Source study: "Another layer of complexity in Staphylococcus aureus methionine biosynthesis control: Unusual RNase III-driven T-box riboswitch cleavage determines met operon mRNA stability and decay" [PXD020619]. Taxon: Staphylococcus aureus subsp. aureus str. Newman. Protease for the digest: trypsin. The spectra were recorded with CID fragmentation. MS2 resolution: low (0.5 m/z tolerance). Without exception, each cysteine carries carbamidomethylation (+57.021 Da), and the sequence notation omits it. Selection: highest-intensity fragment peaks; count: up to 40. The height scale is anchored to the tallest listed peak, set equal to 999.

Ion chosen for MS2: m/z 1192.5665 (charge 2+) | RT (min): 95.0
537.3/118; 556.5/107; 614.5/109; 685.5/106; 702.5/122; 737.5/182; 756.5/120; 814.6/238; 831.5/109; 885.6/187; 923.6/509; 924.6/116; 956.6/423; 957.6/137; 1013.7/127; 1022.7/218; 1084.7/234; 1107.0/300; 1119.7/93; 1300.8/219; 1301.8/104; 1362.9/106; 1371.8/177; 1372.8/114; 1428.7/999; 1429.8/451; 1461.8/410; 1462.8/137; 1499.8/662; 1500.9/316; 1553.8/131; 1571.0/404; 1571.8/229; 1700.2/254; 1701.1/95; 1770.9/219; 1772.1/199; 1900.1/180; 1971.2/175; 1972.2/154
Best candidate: GDKIAEAEAAGADYVGEAEYVQK (prob. 0.99)
Explained intensity: 90% | Backbone bonds with an ion: 14 of 22 | Protein: Large ribosomal subunit protein uL1 (rplA, A6QEJ0) | Residues whose order the peaks leave open: G1-D2, K3-I4, D13-Y14, G16-E17, A18-Q22
Interpreted peaks:
mz,ion
737.5,y_6
923.6,y_8 +GE
1022.7,y_9 +V
1300.8,y_11 +DY
1371.8,y_12 +A
1428.7,y_13 +G
1499.8,y_14 +A
1571.0,y_15 +A
1770.9,y_17 +AE
1900.1,y_18 +E
1971.2,y_19 +A
1107.0,y_21++ +KI
614.5,b_6
685.5,b_7 +A
814.6,b_8 +E
885.6,b_9 +A
956.6,b_10 +A
1013.7,b_11 +G
1084.7,b_12 +A
1362.9,b_14 +DY
1461.8,b_15 +V
1119.7,b_22++
1553.8,y_15-NH3
924.6,y_8 isotope
957.6,b_10 isotope
1301.8,y_11 isotope
1372.8,y_12 isotope
1429.8,y_13 isotope
1462.8,b_15 isotope
1500.9,y_14 isotope
1571.8,y_15 isotope
1772.1,y_17 isotope
1972.2,y_19 isotope